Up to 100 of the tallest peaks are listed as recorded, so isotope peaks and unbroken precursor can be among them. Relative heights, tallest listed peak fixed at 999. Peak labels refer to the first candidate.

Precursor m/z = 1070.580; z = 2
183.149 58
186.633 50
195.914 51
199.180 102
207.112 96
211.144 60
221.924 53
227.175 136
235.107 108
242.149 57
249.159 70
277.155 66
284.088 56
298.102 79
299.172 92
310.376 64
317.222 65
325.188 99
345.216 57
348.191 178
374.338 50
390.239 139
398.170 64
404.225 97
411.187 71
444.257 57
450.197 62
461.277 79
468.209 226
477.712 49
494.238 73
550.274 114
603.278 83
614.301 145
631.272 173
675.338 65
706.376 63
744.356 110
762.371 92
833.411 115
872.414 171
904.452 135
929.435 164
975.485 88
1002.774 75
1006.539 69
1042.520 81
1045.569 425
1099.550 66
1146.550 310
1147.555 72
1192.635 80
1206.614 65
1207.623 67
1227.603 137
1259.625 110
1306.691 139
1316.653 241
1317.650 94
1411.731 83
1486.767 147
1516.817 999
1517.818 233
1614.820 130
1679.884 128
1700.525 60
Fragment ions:
ion	m/z
y4	494.238
y9	1045.569
y11 +NF	1306.691
y13 +PL	1516.817
y14 +Y	1679.884
b2 +LL	227.175
b3 +Y	390.239
b4 +A	461.277
b10	1192.635
a2	199.180
int(PLN)	325.188
int(LYA)	348.191
int(YAY)	398.170
y13 isotope	1517.818
Hits:
1) LLYAYPLNFPLEVISTMR | strong, 90%
Mods: none; Share of listed intensity explained: 36%; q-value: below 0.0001; Protein: Ribosomal protein uS12 methylthiotransferase RimO (rimO, Q8KCL7); Species: Chlorobaculum tepidum; Precursor neutral mass: 2139.145 Da

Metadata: Taxonomy: Chlorobaculum tepidum TLS. Recorded for this sample: material: whole cell lysate; time: 20 hours post incubation. The enzyme used for digestion was trypsin. Fragmentation by HCD.